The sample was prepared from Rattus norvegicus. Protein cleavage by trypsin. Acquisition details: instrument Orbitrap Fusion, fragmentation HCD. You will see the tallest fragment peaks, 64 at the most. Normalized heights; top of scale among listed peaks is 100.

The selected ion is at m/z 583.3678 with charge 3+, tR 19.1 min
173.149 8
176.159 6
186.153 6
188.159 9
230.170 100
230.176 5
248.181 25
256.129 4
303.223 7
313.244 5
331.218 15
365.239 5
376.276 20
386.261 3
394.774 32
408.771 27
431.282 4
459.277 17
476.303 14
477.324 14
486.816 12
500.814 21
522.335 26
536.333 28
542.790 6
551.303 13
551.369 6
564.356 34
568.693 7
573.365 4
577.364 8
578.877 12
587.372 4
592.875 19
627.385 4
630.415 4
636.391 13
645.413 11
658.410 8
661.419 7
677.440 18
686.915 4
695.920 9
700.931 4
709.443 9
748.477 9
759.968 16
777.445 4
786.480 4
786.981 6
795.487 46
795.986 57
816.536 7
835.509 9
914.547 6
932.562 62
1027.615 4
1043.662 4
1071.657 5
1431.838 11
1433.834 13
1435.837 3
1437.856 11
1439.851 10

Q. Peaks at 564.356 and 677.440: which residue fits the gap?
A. Gap: 113.084 | Match: leucine or isoleucine (L/I) | Residue mass: 113.084

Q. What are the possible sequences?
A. (tmt)-TQK(tmt)PSALSTK(tmt)
Certainty: 0.99

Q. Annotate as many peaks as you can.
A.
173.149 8 none
176.159 6 none
186.153 6 none
188.159 9 none
230.170 100 whole tag
230.176 5 none
248.181 25 none
256.129 4 int(PSA)
303.223 7 a1
313.244 5 none
331.218 15 b1
365.239 5 none
376.276 20 y1
386.261 3 none
394.774 32 none
408.771 27 b3^2
431.282 4 a2
459.277 17 b2
476.303 14 none
477.324 14 y2
486.816 12 none
500.814 21 b5^2
522.335 26 none
536.333 28 b6^2
542.790 6 none
551.303 13 none
551.369 6 none
564.356 34 y3
568.693 7 none
573.365 4 none
577.364 8 precursor-H2O^3
578.877 12 none
587.372 4 none
592.875 19 b7^2
627.385 4 b8-H2O^2
630.415 4 none
636.391 13 b8^2
645.413 11 y8^2
658.410 8 none
661.419 7 none
677.440 18 y4
686.915 4 b9^2
695.920 9 none
700.931 4 y9-NH3^2
709.443 9 y9^2
748.477 9 y5
759.968 16 none
777.445 4 none
786.480 4 none
786.981 6 none
795.487 46 none
795.986 57 none
816.536 7 b3
835.509 9 y6
914.547 6 y7-H2O
932.562 62 y7
1027.615 4 none
1043.662 4 a6
1071.657 5 b6
1431.838 11 none
1433.834 13 none
1435.837 3 none
1437.856 11 none
1439.851 10 none

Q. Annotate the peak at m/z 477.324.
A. Peak m/z 477.324 -> y2: the last 2 residues (TK), charge 1+.

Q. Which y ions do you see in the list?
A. y1, y2, y3, y4, y5, y6, y7, y8 and y9.

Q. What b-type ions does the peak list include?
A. b1, b2, b3, b5, b6, b7, b8 and b9.

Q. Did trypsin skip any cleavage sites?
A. Missed cleavages: none.